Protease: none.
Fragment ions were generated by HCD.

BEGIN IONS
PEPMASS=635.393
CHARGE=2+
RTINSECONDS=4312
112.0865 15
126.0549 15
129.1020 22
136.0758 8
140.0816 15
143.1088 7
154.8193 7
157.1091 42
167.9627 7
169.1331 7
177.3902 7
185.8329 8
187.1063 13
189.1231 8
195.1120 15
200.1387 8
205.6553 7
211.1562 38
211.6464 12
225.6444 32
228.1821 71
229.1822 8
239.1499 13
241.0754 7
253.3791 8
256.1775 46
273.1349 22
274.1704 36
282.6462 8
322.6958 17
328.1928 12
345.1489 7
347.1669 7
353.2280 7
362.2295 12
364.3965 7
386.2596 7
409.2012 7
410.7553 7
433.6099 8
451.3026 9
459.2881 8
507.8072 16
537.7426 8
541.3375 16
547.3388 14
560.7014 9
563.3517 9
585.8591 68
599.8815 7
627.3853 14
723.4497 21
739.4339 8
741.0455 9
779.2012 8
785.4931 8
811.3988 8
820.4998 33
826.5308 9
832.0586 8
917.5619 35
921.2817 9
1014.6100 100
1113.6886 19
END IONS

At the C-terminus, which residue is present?
Valine (V).

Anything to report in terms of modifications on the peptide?
No modifications to list.

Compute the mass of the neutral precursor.
The neutral mass is 1268.771 Da, from (m/z − 1.00728) × 2.

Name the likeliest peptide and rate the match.
* RVPPPPPIARAV, probability 99%

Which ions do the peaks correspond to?
1014.61 [y10], 228.18 [a2], 256.18 [b2], 917.56 [y9], 820.50 [y8], 723.45 [y7], 1113.69 [y11], 322.70 [b6(2+)], 507.81 [y10(2+)], 541.34 [b10(2+)], 195.11 [int PP], 112.09 [immonium R-NH3], 547.34 [b5], 239.15 [b2-NH3], 328.19 [y3-NH3], 362.23 [y7(2+)], 189.12 [y2], 459.29 [y9(2+)], 410.76 [y8(2+)], 353.23 [b3]

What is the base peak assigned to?
Peak m/z 1014.6100 -> y10: the last 10 residues (PPPPPIARAV), charge 1+.

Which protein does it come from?
Heterogeneous nuclear ribonucleoproteins C1/C2 (HNRNPC, P07910), residues 142 to 153.

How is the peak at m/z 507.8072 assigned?
The ion y10(2+) gives the peak at m/z 507.8072; it corresponds to the last 10 residues (PPPPPIARAV), charge 2+.

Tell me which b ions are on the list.
b2, b3, b5, b6 and b10.